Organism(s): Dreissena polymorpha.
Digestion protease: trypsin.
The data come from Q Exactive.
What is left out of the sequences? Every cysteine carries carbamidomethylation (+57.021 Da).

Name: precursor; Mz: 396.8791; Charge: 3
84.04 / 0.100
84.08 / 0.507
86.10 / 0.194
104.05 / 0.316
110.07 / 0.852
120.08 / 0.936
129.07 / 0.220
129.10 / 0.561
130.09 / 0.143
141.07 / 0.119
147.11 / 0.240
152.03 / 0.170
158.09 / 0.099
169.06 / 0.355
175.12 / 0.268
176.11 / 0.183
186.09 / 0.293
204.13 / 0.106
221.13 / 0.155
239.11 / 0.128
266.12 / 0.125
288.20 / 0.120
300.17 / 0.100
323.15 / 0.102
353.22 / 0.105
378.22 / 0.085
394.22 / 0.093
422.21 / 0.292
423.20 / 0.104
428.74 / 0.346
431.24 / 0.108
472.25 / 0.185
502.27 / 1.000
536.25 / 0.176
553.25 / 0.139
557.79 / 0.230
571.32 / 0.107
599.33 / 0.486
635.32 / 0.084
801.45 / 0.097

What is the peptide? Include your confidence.
1. GQFTRPAGAQR (confidence 99%)

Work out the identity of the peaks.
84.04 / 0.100 [immonium Q-NH3]
84.08 / 0.507 [?]
86.10 / 0.194 [?]
104.05 / 0.316 [?]
110.07 / 0.852 [?]
120.08 / 0.936 [immonium F]
129.07 / 0.220 [int. AG]
129.10 / 0.561 [?]
130.09 / 0.143 [?]
141.07 / 0.119 [?]
147.11 / 0.240 [?]
152.03 / 0.170 [?]
158.09 / 0.099 [a2]
169.06 / 0.355 [b2-NH3]
175.12 / 0.268 [y1]
176.11 / 0.183 [?]
186.09 / 0.293 [b2]
204.13 / 0.106 [?]
221.13 / 0.155 [?]
239.11 / 0.128 [?]
266.12 / 0.125 [?]
288.20 / 0.120 [?]
300.17 / 0.100 [y6++]
323.15 / 0.102 [?]
353.22 / 0.105 [?]
378.22 / 0.085 [y7++]
394.22 / 0.093 [?]
422.21 / 0.292 [?]
423.20 / 0.104 [?]
428.74 / 0.346 [y8++]
431.24 / 0.108 [y4]
472.25 / 0.185 [?]
502.27 / 1.000 [y5]
536.25 / 0.176 [?]
553.25 / 0.139 [?]
557.79 / 0.230 [y10-NH3++]
571.32 / 0.107 [?]
599.33 / 0.486 [y6]
635.32 / 0.084 [?]
801.45 / 0.097 [?]